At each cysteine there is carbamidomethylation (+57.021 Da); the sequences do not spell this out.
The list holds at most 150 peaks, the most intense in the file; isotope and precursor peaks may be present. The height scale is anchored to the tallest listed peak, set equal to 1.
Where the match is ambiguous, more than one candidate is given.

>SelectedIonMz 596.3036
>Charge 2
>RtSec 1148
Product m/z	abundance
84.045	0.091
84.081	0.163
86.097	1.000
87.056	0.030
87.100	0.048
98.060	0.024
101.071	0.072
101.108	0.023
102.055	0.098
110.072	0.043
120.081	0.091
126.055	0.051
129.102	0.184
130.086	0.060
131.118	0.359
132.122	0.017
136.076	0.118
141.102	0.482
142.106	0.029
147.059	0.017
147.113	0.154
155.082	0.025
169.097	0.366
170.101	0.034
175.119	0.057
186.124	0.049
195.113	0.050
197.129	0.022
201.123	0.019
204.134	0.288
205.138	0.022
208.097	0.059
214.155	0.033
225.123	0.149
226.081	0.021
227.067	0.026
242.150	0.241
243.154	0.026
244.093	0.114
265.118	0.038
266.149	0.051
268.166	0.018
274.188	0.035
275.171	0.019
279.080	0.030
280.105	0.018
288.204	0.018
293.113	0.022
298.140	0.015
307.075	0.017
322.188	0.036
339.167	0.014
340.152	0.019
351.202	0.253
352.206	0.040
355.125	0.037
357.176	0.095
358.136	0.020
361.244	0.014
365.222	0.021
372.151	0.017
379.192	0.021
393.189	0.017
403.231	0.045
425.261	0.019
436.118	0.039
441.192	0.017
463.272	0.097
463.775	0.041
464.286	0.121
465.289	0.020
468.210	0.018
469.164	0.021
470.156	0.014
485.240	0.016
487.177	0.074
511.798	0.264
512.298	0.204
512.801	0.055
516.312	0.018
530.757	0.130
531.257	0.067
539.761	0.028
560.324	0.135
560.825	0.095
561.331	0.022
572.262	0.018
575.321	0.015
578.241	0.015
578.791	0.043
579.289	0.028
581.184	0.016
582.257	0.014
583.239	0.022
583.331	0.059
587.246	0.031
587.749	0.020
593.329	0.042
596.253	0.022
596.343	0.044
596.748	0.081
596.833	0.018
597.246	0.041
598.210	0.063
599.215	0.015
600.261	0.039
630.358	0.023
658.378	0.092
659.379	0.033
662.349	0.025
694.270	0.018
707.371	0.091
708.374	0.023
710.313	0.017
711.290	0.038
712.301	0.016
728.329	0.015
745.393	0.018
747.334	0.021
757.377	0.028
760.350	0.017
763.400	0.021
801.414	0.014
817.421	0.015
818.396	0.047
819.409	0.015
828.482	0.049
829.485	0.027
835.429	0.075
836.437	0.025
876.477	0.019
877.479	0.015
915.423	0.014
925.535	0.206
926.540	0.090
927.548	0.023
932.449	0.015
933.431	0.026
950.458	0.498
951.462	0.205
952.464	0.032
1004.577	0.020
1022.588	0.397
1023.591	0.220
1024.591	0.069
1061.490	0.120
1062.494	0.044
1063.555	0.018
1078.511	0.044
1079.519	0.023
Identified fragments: 84.05: immonium E-H2O; 84.08: immonium K-NH3; 86.10: immonium L/I; 87.06: immonium N; 87.10: immonium L/I M+1; 101.07: immonium Q; 101.11: immonium K; 102.06: immonium E; 120.08: immonium F; 129.10: y1-H2O; 130.09: y1-NH3; 147.11: y1; 186.12: y2-H2O; 204.13: y2; 205.14: y2 M+1; 214.16: a2; 225.12: b2-NH3; 242.15: b2; 243.15: b2 M+1; 244.09: internal-QD; 339.17: b3-H2O; 340.15: b3-NH3; 351.20: y3; 352.21: y3 M+1; 357.18: b3; 358.14: internal-DQN; 372.15: internal-QDQ; 464.29: y4; 465.29: y4 M+1; 468.21: b4-NH3; 485.24: b4; 487.18: internal-DQNE; 530.76: y9-H2O 2+; 531.26: y9-H2O 2+ M+1; 539.76: y9 2+; 575.32: y5-H2O; 582.26: b5-NH3; 593.33: y5; 707.37: y6; 708.37: y6 M+1; 710.31: b6-H2O; 711.29: b6-NH3; 817.42: y7-H2O; 818.40: y7-NH3; 835.43: y7; 836.44: y7 M+1; 932.45: y8-H2O; 933.43: y8-NH3; 950.46: y8; 951.46: y8 M+1; 952.46: y8 M+2; 1061.49: y9-NH3; 1062.49: y9-NH3 M+1; 1078.51: y9; 1079.52: y9 M+1
Likeliest peptide: LQDQNELFGK
Reliability: confident
Next best: none in contention
PTMs: none
Calculated mass: 1190.5932 Da
Source protein: Splicing factor 3A subunit 3 (SF3A3, Q12874)
Location: 203-212
Neutral mass: 1190.593 Da
Residues whose order the peaks leave open: none
Another precursor seems to contribute: APPPGLPAETIK (2+, m/z 595.84): 169.10: b2; 266.15: b3; 361.24: y3; 630.36: b7; 658.38: y6; 828.48: y8; 925.54: y9; 1022.59: y10

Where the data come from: The sample originates from Homo sapiens. Experimental condition: run type: fraction series; strain: Hep3B; material: cells; health: hepatocellular carcinoma; method: Q Exactive, data-dependent LC-MS/MS; fraction: fraction 24. Precursors were fragmented using HCD.